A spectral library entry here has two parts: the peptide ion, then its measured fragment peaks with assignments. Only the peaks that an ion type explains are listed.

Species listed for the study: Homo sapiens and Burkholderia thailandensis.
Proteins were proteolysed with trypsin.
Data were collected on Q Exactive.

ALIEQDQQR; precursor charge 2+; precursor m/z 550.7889
101.071; 7 imm Q,
102.055; 6 imm E,
157.134; 67 a2,
175.119; 25 y1,
185.129; 72 b2,
199.180; 9 internal LI-CO,
215.140; 16 internal IE-CO,
227.176; 6 internal LI,
243.134; 17 internal IE,
298.212; 11 b3,
303.177; 7 y2,
414.210; 5 y3-NH3,
431.237; 23 y3,
458.728; 6 y7 2+,
542.281; 8 precursor-NH3 2+,
546.263; 20 y4,
657.296; 9 y5-NH3,
674.323; 59 y5,
785.358; 13 y6-H2O,
803.365; 100 y6,
916.451; 58 y7
Confidence in the match: 0.99